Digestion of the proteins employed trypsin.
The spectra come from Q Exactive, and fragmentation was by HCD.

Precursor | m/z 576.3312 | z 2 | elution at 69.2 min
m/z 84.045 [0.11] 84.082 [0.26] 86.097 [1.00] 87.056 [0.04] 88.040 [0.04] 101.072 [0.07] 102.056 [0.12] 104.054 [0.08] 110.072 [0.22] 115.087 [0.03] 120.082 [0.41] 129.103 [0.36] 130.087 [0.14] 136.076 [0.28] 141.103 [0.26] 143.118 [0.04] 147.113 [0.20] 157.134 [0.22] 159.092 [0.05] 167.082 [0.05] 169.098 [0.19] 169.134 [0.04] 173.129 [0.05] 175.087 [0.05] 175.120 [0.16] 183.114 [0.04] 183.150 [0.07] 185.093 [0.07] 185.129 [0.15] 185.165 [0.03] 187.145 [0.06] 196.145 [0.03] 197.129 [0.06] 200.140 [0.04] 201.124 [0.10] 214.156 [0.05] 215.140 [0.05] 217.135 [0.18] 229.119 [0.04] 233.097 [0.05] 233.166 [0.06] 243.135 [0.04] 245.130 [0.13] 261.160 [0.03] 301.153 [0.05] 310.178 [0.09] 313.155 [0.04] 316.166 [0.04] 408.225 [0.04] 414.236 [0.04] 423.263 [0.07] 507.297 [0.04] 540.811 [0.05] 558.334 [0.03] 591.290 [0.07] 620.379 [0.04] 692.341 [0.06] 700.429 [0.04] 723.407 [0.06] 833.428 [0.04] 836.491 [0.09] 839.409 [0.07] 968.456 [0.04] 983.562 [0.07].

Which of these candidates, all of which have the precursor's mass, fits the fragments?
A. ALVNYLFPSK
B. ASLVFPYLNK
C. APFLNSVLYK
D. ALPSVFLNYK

C

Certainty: 99%
What each peak is:
ion	m/z
Imm-K-NH3	84.082
Imm-L/I	86.097
Imm-N	87.056
Imm-F	120.082
y1-H2O	129.103
y1-NH3	130.087
Imm-Y	136.076
a2	141.103
y1	147.113
b2	169.098
internal PF-CO	217.135
internal FL-CO	233.166
internal PF	245.130
internal FL	261.160
internal NSV	301.153
y2	310.178
b3	316.166
internal LNSV	414.236
y3	423.263
y9++	540.811
y6	723.407
y7	836.491
y8	983.562